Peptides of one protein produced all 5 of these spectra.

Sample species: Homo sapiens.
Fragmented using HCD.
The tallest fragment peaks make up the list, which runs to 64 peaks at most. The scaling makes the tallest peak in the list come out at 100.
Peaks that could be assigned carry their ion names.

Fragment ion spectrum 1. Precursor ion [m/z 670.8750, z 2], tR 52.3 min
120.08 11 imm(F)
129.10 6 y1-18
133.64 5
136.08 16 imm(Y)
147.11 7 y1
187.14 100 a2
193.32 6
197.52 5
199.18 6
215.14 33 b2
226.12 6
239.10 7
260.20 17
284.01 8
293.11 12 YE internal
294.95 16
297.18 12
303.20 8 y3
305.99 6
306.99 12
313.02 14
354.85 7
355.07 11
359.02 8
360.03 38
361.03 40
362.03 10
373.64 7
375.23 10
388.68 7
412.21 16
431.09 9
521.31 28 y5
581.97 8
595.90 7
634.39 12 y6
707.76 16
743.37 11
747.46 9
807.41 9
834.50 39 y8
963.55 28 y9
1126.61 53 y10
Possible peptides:
1) TLYESIIFAVGK | 99%

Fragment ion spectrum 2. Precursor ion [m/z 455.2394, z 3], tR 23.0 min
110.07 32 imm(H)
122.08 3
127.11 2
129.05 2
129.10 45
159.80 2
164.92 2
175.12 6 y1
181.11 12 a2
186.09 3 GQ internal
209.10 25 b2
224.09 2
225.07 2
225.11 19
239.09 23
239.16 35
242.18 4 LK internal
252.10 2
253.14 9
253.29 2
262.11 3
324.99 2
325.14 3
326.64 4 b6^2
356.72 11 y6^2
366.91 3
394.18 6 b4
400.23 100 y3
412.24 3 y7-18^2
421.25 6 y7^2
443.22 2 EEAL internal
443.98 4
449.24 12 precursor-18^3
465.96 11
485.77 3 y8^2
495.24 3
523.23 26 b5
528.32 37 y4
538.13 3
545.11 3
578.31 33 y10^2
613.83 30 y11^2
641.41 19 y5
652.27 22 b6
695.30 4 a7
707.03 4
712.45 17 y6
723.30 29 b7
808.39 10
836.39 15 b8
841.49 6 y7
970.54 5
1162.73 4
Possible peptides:
1) HAGQEEALKPQR | 99%

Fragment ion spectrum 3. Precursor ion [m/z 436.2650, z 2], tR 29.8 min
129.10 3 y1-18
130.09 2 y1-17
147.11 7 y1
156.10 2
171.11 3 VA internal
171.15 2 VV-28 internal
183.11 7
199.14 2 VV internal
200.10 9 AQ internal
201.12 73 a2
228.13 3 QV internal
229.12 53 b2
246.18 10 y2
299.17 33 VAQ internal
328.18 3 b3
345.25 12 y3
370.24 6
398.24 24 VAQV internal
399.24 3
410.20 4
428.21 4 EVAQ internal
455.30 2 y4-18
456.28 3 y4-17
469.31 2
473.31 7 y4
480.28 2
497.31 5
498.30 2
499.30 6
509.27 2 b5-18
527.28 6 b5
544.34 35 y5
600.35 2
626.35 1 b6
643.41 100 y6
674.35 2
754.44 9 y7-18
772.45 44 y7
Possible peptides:
1) VEVAQVVK | 99%

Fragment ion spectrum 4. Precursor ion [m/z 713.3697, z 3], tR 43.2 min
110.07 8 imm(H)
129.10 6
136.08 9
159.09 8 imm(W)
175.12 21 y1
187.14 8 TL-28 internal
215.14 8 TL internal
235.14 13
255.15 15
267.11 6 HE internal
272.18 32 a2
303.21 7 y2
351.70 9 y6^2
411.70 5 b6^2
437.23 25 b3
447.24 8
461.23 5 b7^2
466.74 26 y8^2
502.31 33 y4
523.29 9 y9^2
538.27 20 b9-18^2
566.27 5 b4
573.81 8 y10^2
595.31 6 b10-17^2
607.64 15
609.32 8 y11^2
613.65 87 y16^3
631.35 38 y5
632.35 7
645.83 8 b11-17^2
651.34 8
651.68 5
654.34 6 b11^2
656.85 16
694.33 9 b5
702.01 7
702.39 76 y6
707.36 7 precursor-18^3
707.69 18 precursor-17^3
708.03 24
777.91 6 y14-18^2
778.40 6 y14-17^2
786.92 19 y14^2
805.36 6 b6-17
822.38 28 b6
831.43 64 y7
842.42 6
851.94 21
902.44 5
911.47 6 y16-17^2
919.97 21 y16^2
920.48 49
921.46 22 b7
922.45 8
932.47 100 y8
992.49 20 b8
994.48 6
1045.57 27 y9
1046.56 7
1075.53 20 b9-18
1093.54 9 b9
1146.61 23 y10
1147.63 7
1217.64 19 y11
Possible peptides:
1) WIHEQQVATLTEAEAQKR | 99%

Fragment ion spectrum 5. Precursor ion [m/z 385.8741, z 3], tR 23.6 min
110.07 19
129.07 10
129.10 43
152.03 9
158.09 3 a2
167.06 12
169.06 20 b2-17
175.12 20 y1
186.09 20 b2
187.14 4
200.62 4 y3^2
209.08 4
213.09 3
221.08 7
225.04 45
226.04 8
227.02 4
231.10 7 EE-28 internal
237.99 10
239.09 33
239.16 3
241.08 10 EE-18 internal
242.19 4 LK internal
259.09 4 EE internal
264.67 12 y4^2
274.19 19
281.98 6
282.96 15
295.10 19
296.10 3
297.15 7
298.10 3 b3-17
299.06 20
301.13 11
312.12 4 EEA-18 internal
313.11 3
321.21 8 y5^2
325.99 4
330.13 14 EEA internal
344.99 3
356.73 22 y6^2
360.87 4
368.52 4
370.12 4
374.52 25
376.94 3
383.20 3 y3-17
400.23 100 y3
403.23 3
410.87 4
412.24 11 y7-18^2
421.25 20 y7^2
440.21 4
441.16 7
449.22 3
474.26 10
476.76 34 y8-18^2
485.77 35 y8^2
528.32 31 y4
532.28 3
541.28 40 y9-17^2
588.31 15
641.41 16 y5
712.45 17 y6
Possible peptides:
1) GQEEALKPQR | 99%

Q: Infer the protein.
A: Uncharacterized protein C8orf74 (C8orf74, Q6P047).

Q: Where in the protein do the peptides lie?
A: TLYESIIFAVGK (47-58), VEVAQVVK (63-70), WIHEQQVATLTEAEAQKR (162-179), HAGQEEALKPQR (272-283), GQEEALKPQR (274-283).

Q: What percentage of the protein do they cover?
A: The peptides cover 50 of the 294 residues, i.e. 17%.